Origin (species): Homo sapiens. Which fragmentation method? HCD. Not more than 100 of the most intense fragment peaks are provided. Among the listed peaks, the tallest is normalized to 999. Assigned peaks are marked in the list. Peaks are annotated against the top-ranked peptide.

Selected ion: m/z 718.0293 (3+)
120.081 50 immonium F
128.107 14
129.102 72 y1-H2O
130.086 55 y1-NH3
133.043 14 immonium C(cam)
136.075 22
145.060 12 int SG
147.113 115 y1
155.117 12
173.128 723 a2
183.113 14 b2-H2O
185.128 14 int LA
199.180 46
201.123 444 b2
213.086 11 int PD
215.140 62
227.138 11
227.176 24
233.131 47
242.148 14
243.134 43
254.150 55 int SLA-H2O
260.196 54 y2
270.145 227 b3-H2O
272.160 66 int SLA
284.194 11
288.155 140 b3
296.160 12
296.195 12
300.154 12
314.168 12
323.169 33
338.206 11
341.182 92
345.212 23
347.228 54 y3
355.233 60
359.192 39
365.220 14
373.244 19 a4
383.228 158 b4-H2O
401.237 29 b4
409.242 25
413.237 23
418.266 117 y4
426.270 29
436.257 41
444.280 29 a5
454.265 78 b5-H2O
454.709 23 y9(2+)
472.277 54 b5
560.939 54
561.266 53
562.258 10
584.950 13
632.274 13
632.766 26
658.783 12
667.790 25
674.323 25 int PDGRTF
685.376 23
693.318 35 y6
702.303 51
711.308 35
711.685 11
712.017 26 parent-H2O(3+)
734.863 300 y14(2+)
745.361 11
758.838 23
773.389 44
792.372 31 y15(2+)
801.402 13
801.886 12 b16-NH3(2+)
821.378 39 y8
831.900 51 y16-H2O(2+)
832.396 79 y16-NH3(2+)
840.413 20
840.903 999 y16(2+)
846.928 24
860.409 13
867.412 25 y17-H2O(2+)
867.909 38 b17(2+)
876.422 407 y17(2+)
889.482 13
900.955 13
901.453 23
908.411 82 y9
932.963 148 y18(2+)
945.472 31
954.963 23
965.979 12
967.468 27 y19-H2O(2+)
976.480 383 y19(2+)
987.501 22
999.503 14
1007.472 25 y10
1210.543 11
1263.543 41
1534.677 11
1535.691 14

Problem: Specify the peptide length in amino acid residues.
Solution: 21 amino acid residues.

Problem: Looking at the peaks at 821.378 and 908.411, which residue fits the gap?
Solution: gap=87.033; residue=serine (S); residue mass=87.032

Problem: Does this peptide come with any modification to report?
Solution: Yes. Mods: carbamidomethylation on C16.

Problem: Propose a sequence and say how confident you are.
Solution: SLSLAPDGRTFVSGAC[Carbamidomethyl]DASIK, probability 0.99

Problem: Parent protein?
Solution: Guanine nucleotide-binding protein G(I)/G(S)/G(T) subunit beta-2 (GNB2, P62879), residues 189 to 209.

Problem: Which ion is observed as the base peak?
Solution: It is y16(2+) at m/z 840.903: the last 16 residues (PDGRTFVSGACDASIK), charge 2+.

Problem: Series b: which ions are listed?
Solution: b2, b3, b4, b5 and b17.

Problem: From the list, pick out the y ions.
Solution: y1, y2, y3, y4, y6, y8, y9, y10, y14, y15, y16, y17, y18 and y19.